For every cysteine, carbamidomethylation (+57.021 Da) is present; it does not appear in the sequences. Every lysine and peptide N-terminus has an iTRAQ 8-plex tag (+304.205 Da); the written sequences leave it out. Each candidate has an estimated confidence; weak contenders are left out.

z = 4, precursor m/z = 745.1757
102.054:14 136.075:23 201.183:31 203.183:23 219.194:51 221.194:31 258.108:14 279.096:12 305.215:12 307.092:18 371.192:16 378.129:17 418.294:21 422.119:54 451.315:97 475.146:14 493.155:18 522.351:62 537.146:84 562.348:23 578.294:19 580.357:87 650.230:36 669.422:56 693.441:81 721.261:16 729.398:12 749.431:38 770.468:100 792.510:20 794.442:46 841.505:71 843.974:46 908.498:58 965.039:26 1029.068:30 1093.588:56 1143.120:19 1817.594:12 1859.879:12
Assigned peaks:
451.32: y1
580.36: y2
693.44: y3
908.50: b10(2+)
1093.59: b13(2+)
794.44: b8(2+)
843.97: b9(2+)
749.43: b4
1029.07: b12(2+)
965.04: b11(2+)
136.08: imm. Y
562.35: y2-18
418.29: b1
792.51: y4
1143.12: b14(2+)
371.19: int(ELQ)
102.05: imm. E
258.11: int(QE)
305.22: intact tag
Peptide: LTTEYNEKVELQEVLEK (prob. 99%)
Modifications: only the fixed ones | Formula: C112[13C]21H221N30[15N]3O42 | Explained intensity: 49% | Neutral mass: 2976.674 Da | Residues the ladder does not order: T2-E4, Y5-K8

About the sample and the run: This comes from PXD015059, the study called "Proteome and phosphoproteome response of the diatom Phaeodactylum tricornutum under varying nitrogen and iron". organism=Phaeodactylum tricornutum. Conditions of this sample: material: cells; fraction: fraction 3. Data acquired on LTQ Orbitrap Velos.